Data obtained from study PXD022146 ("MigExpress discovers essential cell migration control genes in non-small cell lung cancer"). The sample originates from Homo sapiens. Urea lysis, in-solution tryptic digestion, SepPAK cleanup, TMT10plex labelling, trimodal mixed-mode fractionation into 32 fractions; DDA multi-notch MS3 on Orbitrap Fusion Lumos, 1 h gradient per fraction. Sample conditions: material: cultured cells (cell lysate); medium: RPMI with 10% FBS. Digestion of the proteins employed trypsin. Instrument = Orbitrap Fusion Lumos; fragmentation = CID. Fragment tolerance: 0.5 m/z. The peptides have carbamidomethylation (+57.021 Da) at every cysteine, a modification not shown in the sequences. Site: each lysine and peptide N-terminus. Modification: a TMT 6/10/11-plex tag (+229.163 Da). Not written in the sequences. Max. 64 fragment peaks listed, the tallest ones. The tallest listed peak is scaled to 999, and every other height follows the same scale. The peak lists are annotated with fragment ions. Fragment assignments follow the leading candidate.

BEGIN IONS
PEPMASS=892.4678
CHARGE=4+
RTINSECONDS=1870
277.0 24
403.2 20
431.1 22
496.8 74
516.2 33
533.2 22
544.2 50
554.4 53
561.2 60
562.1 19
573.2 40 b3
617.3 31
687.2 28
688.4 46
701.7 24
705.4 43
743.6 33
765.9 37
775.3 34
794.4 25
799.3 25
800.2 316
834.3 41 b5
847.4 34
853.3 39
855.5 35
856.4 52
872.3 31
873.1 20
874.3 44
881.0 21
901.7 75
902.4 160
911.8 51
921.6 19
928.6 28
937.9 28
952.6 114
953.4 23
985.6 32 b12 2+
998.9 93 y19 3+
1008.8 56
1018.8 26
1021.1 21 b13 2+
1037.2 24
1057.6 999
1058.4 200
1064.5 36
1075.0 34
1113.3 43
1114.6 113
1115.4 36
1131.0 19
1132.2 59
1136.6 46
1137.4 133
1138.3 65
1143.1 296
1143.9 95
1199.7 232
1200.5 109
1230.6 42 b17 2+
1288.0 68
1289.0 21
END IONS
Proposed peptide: DLDFNPNKQYYLASCGDDCKVK
Assignment confidence: 90%
Runners-up: none found
Calculated monoisotopic mass: 3565.8357 Da
Error: +1.8 ppm
Matched intensity: 6%
Protein match: EARP and GARP complex-interacting protein 1 (EIPR1, Q53HC9)
Position in protein: 233-254
Taxon: Homo sapiens
Measured neutral mass: 3565.842 Da
Residues whose order the peaks leave open: D1-D3, F4-N5, P6-L12, S14-D17, D18-K22